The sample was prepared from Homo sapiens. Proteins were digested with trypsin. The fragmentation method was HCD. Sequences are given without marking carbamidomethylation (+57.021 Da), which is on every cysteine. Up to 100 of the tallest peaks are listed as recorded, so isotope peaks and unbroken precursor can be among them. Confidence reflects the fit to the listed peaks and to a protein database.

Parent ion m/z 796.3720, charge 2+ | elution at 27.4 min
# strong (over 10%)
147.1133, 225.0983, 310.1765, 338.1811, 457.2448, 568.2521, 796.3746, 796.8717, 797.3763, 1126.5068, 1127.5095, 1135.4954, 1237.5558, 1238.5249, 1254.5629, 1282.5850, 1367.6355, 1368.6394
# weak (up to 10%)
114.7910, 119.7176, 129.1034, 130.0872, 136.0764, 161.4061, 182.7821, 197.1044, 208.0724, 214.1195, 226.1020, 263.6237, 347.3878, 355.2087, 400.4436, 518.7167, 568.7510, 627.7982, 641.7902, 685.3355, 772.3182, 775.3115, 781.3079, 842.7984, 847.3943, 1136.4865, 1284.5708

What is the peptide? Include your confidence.
SHIQGSHCEVFYK, 99%

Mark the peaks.
| m/z | ion |
|---|---|
| 225.0983 | b2 |
| 796.3746 | prec^2+ |
| 796.8717 | prec^2+ M+1 |
| 338.1811 | b3 |
| 797.3763 | prec^2+ M+2 |
| 1127.5095 | y9 M+1 |
| 310.1765 | y2 |
| 1126.5068 | y9 |
| 1367.6355 | y11 |
| 1368.6394 | y11 M+1 |
| 568.2521 | b10^2+ |
| 1254.5629 | y10 |
| 1135.4954 | b10 |
| 147.1133 | y1 |
| 457.2448 | y3 |
| 518.7167 | b9^2+ |
| 641.7902 | b11^2+ |
| 568.7510 | b10^2+ M+1 |
| 197.1044 | a2 |
| 226.1020 | b2 M+1 |
| 136.0764 | imm(Y) |
| 129.1034 | y1-H2O |
| 130.0872 | y1-NH3 |

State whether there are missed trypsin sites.
None were missed.

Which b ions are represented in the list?
b2, b3, b9, b10 and b11.

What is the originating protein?
Zinc finger protein 532 (ZNF532, Q9HCE3), residues 859 to 871.